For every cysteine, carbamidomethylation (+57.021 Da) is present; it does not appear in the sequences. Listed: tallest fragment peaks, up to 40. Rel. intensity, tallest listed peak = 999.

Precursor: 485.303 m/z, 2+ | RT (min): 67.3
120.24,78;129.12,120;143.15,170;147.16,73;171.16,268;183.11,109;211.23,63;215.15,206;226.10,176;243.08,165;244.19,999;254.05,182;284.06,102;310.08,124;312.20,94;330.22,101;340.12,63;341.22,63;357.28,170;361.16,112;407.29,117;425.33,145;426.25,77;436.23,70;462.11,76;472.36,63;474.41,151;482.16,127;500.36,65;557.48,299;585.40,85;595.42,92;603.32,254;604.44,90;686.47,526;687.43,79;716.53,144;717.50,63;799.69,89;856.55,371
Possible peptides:
  LGIESIIPK | almost certain, 99%
Modified residues: none | Molecular formula: C45H80N10O13 | Intensity explained: 56% | Source protein: Energy-dependent translational throttle protein EttA (ettA, A0A1S1P0Y7) | Location: 533-541 | Protein's organism: Methylorubrum extorquens | Observed mass: 968.591 Da | Order not fixed by the main ion series: none
Identified fragments:
- 244.19: y2
- 686.47: y6
- 856.55: y8
- 557.48: y5
- 171.16: b2
- 226.10: y2-H2O
- 357.28: y3
- 143.15: a2
- 129.12: y1-H2O
- 595.42: b6-H2O
- 585.40: a6
- 687.43: y6 13C
- 147.16: y1
- 500.36: b5
- 340.12: y3-NH3
- 472.36: a5

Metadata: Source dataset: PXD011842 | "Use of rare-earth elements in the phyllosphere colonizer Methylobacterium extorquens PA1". Biological source: Methylorubrum extorquens PA1. Sample conditions: strain: PA1; material: bacterial cells. Digest: trypsin. Mass spectrometer Orbitrap Fusion, fragmentation HCD. Fragments were measured at unit resolution, so match them within 0.5 m/z.